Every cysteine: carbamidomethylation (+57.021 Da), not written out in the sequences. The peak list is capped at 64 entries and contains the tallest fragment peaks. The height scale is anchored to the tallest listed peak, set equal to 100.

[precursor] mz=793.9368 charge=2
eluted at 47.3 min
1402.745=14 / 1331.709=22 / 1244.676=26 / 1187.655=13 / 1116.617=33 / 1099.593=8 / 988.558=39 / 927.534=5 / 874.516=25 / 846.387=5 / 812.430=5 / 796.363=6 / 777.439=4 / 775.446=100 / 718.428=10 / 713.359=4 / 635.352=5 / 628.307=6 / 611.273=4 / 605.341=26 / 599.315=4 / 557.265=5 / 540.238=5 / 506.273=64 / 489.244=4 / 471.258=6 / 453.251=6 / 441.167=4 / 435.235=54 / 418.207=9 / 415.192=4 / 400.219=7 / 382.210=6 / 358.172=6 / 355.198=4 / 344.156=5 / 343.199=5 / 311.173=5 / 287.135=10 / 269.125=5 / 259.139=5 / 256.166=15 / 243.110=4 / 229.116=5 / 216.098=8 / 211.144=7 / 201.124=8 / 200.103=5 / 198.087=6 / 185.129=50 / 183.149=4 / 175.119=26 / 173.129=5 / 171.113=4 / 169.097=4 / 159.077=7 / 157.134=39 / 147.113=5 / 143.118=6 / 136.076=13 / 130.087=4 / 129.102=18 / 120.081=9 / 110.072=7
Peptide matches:
1. ALASGAQNVGLVAPYR	very high
Chemical formula: C70H115N21O21
Mass error: +0.9 ppm
Share of listed intensity explained: 82%
Bond coverage: 13 of 15
Source protein: DNA topoisomerase I (Moth_0675, Q2RKN9)
Residues: 636-651
Protein's organism: Moorella thermoacetica
Observed mass: 1585.859 Da
Peaks accounted for: imm. Y (136.076), int(GL-CO) (143.118), a2 (157.134), int(AS) (159.077), int(AP) (169.097), int(GL) (171.113), y1 (175.119), b2 (185.129), int(ASG-H2O) (198.087), int(AQ) (200.103), int(ASG) (216.098), int(QN) (243.110), b3 (256.166), int(ASGA) (287.135), b4 (343.199), int(SGAQ) (344.156), b5-H2O (382.210), b5 (400.219), y3-NH3 (418.207), y3 (435.235), b6 (471.258), y4-NH3 (489.244), y4 (506.273), b7 (599.315), y5 (605.341), b8 (713.359), y6 (718.428), y7 (775.446), b9 (812.430), y8 (874.516), y9 (988.558), y10-NH3 (1099.593), y10 (1116.617), y11 (1187.655), y12 (1244.676), y13 (1331.709), y14 (1402.745)

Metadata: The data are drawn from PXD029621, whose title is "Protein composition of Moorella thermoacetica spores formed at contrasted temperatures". Sample species: Moorella thermoacetica ATCC 39073. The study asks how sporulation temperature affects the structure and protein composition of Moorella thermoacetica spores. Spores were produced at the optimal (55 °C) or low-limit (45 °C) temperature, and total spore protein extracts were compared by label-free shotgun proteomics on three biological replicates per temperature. Protease used: trypsin. Which instrument and fragmentation? Exactive Plus and HCD.